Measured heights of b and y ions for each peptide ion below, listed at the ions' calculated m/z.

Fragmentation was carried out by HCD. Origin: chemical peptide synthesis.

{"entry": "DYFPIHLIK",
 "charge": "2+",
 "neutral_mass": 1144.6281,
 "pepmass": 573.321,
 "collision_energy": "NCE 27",
 "ms2": {"147.1128": [6, "y1"], "260.1969": [3, "y2"], "279.0975": [56, "b2"], "312.2156": [1, "y5(2+)"], "360.7420": [15, "y6(2+)"], "373.2809": [2, "y3"], "426.1660": [7, "b3"], "434.2762": [42, "y7(2+)"], "443.7265": [1, "b7(2+)"], "510.3398": [6, "y4"], "515.8079": [3, "y8(2+)"], "523.2188": [1, "b4"], "623.4239": [5, "y5"], "636.3028": [1, "b5"], "720.4767": [100, "y6"], "773.3617": [1, "b6"], "867.5451": [30, "y7"], "886.4457": [3, "b7"], "999.5298": [4, "b8"], "1030.6084": [1, "y8"]}}

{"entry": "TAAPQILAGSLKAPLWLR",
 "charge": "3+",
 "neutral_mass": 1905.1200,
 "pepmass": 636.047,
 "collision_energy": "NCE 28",
 "ms2": {"173.0921": [61, "b2"], "175.1190": [7, "y1"], "244.1292": [19, "b3"], "442.2793": [5, "y7(2+)"], "570.8480": [8, "y10(2+)"], "606.3666": [6, "y11(2+)"], "662.9086": [15, "y12(2+)"], "684.4191": [15, "y5"], "719.4507": [23, "y13(2+)"], "783.4799": [13, "y14(2+)"], "832.0063": [100, "y15(2+)"], "867.5249": [38, "y16(2+)"], "1140.6888": [5, "y10"]}}

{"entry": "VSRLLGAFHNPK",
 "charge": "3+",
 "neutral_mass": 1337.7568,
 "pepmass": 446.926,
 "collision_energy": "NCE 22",
 "ms2": {"147.1128": [4, "y1"], "244.1656": [17, "y2"], "248.1373": [23, "y4(2+)"], "285.1921": [5, "b5(2+)"], "313.7029": [4, "b6(2+)"], "321.6715": [38, "y5(2+)"], "349.2214": [4, "b7(2+)"], "357.1901": [24, "y6(2+)"], "358.2085": [31, "y3"], "385.7008": [27, "y7(2+)"], "456.2929": [6, "b4"], "491.2851": [21, "b9(2+)"], "495.2674": [66, "y4"], "548.3065": [59, "b10(2+)"], "569.3770": [19, "b5"], "576.8354": [10, "y10(2+)"], "596.8329": [3, "b11(2+)"], "620.3515": [100, "y11(2+)"], "626.3984": [30, "b6"], "642.3358": [43, "y5"], "697.4355": [63, "b7"], "713.3729": [11, "y6"], "770.3944": [36, "y7"], "844.5040": [19, "b8"]}}